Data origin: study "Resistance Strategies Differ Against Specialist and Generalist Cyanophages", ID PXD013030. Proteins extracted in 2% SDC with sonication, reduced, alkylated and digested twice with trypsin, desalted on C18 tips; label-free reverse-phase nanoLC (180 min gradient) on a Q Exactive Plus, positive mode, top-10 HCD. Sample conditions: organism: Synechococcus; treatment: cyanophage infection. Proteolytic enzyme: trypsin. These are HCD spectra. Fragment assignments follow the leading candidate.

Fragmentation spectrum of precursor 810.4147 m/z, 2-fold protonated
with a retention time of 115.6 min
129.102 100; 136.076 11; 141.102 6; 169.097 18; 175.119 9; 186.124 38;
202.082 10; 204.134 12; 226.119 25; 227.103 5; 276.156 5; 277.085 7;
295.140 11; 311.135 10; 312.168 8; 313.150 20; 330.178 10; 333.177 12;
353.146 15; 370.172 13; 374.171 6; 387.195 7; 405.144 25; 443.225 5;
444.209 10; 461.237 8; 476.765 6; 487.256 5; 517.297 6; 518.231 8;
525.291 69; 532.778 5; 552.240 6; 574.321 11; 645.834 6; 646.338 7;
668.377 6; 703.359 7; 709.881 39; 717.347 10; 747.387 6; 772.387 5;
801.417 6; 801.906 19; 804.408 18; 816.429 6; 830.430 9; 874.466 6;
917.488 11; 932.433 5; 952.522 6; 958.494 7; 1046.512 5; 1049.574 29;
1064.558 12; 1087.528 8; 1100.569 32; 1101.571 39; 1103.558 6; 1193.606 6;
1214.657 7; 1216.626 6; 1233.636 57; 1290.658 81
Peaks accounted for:
- 204.13: y1+
- 333.18: y2+
- 461.24: y3+
- 574.32: y4+
- 703.36: y5+
- 804.41: y6+
- 1064.56: y8+
- 1193.61: y9+
- 1290.66: y10+
- 645.83: y10++
- 709.88: y11++
- 202.08: b2+
- 330.18: b3+
- 816.43: b7+
- 1046.51: b9+
- 186.12: y1-H2O+
- 443.23: y3-H2O+
- 444.21: y3-NH3+
- 312.17: b3-H2O+
- 313.15: b3-NH3+
- 801.42: p-H2O++
- 801.91: p-NH3++
- 374.17: int(PEF)
- 487.26: int(PEFI)
- 717.35: int(PEFITE)
- 646.34: y10++ iso1
Peptide: SNKPEFITEIQEK[+57.0215]
Chance of being right: 0.55
Other contenders: SNKPEFITEIQE[+57.0215]K (0.20); something else (0.25)
Precursor neutral mass: 1618.815 Da